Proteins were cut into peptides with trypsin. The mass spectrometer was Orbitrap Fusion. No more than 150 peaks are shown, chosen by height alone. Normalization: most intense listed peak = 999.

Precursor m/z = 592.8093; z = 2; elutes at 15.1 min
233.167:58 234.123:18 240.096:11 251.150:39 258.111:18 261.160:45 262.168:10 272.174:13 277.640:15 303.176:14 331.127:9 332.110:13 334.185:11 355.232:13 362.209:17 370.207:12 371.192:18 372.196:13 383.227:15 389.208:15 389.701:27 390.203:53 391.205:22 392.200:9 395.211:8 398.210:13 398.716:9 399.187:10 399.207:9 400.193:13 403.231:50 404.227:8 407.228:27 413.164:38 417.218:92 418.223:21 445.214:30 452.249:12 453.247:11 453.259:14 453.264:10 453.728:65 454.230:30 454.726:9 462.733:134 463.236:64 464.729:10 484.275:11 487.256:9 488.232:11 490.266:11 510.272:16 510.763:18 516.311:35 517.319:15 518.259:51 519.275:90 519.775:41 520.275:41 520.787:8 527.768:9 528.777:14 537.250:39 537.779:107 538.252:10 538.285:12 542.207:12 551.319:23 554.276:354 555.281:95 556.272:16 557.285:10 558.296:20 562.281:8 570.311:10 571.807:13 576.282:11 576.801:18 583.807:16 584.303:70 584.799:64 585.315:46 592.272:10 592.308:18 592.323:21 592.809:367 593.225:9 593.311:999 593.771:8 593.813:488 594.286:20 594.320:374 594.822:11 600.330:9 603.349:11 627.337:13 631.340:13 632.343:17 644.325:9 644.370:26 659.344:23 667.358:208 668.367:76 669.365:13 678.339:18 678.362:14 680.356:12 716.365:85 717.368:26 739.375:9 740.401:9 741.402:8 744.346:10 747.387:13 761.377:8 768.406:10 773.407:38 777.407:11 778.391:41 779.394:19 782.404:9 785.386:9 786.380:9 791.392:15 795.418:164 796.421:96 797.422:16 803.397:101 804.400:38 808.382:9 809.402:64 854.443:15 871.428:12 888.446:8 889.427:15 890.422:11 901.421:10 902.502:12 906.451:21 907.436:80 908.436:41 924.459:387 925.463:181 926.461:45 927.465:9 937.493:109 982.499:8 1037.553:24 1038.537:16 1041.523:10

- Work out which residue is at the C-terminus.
  Residue: arginine (R).

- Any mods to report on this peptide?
  The answer is no.

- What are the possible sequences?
  FIEQIHNQR
Conf.: 0.99

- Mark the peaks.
  303.176 y2 | 417.218 y3 | 554.276 y4 | 277.640 y4^2 | 667.358 y5 | 334.185 y5^2 | 795.418 y6 | 398.210 y6^2 | 924.459 y7 | 462.733 y7^2 | 1037.553 y8 | 519.275 y8^2 | 261.160 b2 | 390.203 b3 | 518.259 b4 | 631.340 b5 | 768.406 b6 | 399.207 y3-H2O | 400.193 y3-NH3 | 537.250 y4-NH3 | 778.391 y6-NH3 | 389.701 y6-NH3^2 | 906.451 y7-H2O | 907.436 y7-NH3 | 453.728 y7-H2O^2 | 510.272 y8-H2O^2 | 510.763 y8-NH3^2 | 233.167 a2 | 362.209 a3 | 490.266 a4 | 603.349 a5 | 740.401 a6 | 583.807 prec-H2O^2 | 584.303 prec-NH3^2 | 592.809 prec^2 | 251.150 internal IH | 371.192 internal IEQ | 484.275 internal IEQI | 391.205 b3 M+1 | 418.223 y3 M+1 | 454.230 y7-H2O^2 M+1 | 463.236 y7^2 M+1 | 519.775 y8^2 M+1 | 520.275 y8^2 M+2 | 538.252 y4-NH3 M+1 | 555.281 y4 M+1 | 668.367 y5 M+1 | 669.365 y5 M+2 | 741.402 a6 M+1 | 779.394 y6-NH3 M+1 | 796.421 y6 M+1 | 797.422 y6 M+2 | 908.436 y7-NH3 M+1 | 925.463 y7 M+1 | 926.461 y7 M+2 | 927.465 y7 M+3

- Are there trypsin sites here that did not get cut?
  None.

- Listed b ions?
  b2, b3, b4, b5 and b6.

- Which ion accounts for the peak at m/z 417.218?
  m/z 417.218 is y3: the last 3 residues (NQR), charge 1+.